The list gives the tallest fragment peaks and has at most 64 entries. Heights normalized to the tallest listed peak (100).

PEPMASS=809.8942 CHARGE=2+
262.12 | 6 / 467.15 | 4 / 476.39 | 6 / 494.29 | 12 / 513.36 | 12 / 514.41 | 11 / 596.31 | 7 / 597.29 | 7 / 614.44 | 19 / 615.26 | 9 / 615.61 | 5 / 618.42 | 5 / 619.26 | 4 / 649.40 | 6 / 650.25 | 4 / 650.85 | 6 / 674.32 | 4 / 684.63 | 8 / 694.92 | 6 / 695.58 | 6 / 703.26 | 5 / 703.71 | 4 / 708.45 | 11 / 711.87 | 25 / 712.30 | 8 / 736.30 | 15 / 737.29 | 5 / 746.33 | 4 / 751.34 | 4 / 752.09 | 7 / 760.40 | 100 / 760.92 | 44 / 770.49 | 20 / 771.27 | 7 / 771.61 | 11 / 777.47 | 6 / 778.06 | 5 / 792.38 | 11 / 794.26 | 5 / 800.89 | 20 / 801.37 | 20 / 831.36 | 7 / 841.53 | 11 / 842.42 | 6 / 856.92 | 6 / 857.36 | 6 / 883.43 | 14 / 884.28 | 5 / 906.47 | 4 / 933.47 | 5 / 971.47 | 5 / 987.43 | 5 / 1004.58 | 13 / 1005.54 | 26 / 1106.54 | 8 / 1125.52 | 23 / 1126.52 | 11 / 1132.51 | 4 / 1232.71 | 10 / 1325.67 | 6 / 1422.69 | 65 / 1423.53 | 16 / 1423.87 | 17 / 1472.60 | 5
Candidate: VPPSINQFSNC[+57.0215]LDK (0.99)
Molecular formula: C70H111N19O23S | Bond coverage: 8 of 13 | Protein match: 60S ribosomal protein L7a (AB1Y20_004130, A0AB34J8A0) | Protein's organism: Prymnesium parvum | Observed mass: 1617.774 Da
Fragment ions: 262.12 -> y2 | 476.39 -> b5-H2O | 494.29 -> b5 | 649.40 -> y5 | 708.45 -> a7 | 711.87 -> y12²⁺ | 736.30 -> y6 | 737.29 -> y6+i | 760.40 -> y13²⁺ | 800.89 -> precursor-H2O²⁺ | 883.43 -> y7 or b8 | 1125.52 -> y9 | 1126.52 -> y9+i | 1325.67 -> y11 | 1422.69 -> y12 | 1423.53 -> y12+i | 1472.60 -> b13

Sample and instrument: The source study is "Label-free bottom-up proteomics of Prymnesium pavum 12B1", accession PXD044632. Material from Prymnesium parvum was analysed. Recorded for this sample: strain: 12B1; material: lyophilized cell pellet; extract: tryptic peptides (urea/SDS lysate). The protease used was trypsin. Peptides were fragmented with CID and the spectra were recorded on Orbitrap Fusion. MS2 resolution: low (0.5 m/z tolerance).